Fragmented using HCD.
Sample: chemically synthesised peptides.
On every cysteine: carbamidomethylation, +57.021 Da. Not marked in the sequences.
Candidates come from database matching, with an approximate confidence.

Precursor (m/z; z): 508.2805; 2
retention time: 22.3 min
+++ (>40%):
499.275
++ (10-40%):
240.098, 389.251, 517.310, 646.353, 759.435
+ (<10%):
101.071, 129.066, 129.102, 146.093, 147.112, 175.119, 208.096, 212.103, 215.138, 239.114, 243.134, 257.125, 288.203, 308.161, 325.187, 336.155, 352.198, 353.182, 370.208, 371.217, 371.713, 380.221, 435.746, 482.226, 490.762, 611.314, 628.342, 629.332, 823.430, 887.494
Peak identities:
  175.12 y1+ +R
  288.20 y2+ +L
  389.25 y3+ +T
  517.31 y4+ +Q
  646.35 y5+ +E
  759.44 y6+ +L
  380.22 y6++
  887.49 y7+ +Q
  257.13 b2+ +QQ
  370.21 b3+ +L
  628.34 y5-H2O+
  629.33 y5-NH3+
  371.22 y6-H2O++
  239.11 b2-H2O+
  240.10 b2-NH3+
  352.20 b3-H2O+
  353.18 b3-NH3+
  482.23 b4-NH3+
  823.43 b7-H2O+
  101.07 a1+
  499.28 precursor-H2O++
  215.14 internal TL
  243.13 internal LE
Putative peptide: QQLEQTLR (high, 99%)
Modifications: none | Precursor mass error: +0.6 ppm | Intensity explained: 88% | Measured neutral mass: 1014.546 Da | Order not fixed by the main ion series: none